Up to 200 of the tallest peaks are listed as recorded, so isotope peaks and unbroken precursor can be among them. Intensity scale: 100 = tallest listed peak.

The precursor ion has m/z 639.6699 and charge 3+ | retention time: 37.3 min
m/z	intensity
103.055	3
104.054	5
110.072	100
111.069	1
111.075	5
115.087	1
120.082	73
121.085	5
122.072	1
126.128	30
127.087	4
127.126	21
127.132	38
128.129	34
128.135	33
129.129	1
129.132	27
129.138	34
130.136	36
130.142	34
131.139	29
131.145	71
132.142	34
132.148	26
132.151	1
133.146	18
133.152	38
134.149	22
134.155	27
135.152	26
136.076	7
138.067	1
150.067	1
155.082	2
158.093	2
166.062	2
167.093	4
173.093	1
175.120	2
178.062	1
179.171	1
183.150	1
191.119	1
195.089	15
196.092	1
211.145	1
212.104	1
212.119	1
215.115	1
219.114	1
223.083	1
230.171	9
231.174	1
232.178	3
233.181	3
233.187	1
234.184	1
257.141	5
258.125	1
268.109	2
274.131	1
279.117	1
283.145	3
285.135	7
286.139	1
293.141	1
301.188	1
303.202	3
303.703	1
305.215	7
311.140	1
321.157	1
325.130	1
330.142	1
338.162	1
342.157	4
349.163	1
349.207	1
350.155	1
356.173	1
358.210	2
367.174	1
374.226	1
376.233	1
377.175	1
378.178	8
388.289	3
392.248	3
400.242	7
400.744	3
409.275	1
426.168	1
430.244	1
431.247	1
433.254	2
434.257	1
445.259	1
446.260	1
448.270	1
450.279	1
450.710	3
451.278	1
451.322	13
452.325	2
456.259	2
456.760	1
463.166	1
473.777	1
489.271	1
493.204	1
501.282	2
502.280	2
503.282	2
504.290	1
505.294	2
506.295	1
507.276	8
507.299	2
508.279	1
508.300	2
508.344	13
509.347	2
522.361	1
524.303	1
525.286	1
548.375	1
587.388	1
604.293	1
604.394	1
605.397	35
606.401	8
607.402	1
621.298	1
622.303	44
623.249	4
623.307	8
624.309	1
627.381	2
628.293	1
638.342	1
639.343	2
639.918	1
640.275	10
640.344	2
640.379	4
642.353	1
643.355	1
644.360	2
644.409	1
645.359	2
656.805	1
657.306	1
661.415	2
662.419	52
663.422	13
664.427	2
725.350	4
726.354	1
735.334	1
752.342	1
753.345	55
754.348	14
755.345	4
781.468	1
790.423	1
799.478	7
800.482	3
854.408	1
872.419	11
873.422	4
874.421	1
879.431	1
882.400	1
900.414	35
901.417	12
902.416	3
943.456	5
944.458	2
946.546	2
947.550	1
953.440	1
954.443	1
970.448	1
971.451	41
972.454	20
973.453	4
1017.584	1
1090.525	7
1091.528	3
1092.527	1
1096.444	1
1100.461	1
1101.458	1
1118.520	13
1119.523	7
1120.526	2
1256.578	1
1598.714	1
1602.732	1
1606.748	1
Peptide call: (tmtpro)-SDDMFAFHGPGK(tmtpro) [0.99]
Modifications: a TMTpro tag on the N-terminus and a TMTpro tag on K12 | Elemental formula: C74[13C]14H131N17[15N]4O24S | Error: +6.8 ppm | Bonds covered: 11 of 11 | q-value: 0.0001 | Taxon: Mus musculus | Measured neutral mass: 1915.988 Da | Order not fixed by the main ion series: none
Peaks accounted for:
451.322 y1
508.344 y2
605.397 y3
303.202 y3^2
662.419 y4
799.478 y5
400.242 y5^2
946.546 y6
473.777 y6^2
1017.584 y7
392.248 b1
507.276 b2
622.303 b3
753.345 b4
900.414 b5
971.451 b6
1118.520 b7
628.293 b8^2
656.805 b9^2
587.388 y3-18
644.409 y4-18
604.293 b3-18
735.334 b4-18
882.400 b5-18
953.440 b6-18
725.350 a4
872.419 a5
943.456 a6
1090.525 a7
127.087 int(GP-28)
155.082 int(GP)
167.093 int(HG-28)
191.119 int(FA-28)
195.089 int(HG)
212.104 int(GPG)
219.114 int(FA)
257.141 int(FH-28)
279.117 int(MF)
285.135 int(FH)
342.157 int(FHG)
349.163 int(HGPG)
350.155 int(MFA)
356.173 int(AFH)
104.054 imm(M)
110.072 imm(H)
120.082 imm(F)
305.215 intact tag
126.128 tag reporter
127.126 tag reporter
127.132 tag reporter
128.129 tag reporter
128.135 tag reporter
129.129 tag reporter
129.132 tag reporter
129.138 tag reporter
130.136 tag reporter
130.142 tag reporter
131.139 tag reporter
131.145 tag reporter
132.142 tag reporter
132.148 tag reporter
132.151 tag reporter
133.146 tag reporter
133.152 tag reporter
134.149 tag reporter
134.155 tag reporter
135.152 tag reporter
111.075 imm(H) M+1
121.085 imm(F) M+1
196.092 int(HG) M+1
286.139 int(FH) M+1
303.703 y3^2 M+1
400.744 y5^2 M+1
452.325 y1 M+1
508.279 b2 M+1
509.347 y2 M+1
606.401 y3 M+1
607.402 y3 M+2
623.307 b3 M+1
624.309 b3 M+2
657.306 b9^2 M+1
663.422 y4 M+1
664.427 y4 M+2
726.354 a4 M+1
754.348 b4 M+1
755.345 b4 M+2
800.482 y5 M+1
873.422 a5 M+1
874.421 a5 M+2
901.417 b5 M+1
902.416 b5 M+2
944.458 a6 M+1
947.550 y6 M+1
954.443 b6-18 M+1
972.454 b6 M+1
973.453 b6 M+2
1091.528 a7 M+1
1092.527 a7 M+2
1119.523 b7 M+1
1120.526 b7 M+2

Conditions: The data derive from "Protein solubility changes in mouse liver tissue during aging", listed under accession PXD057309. Biological source: Mus musculus. The sample: run type: fraction series; material: liver; fraction: 48. Digestion: trypsin. Measured on Orbitrap Exploris 480 (HCD).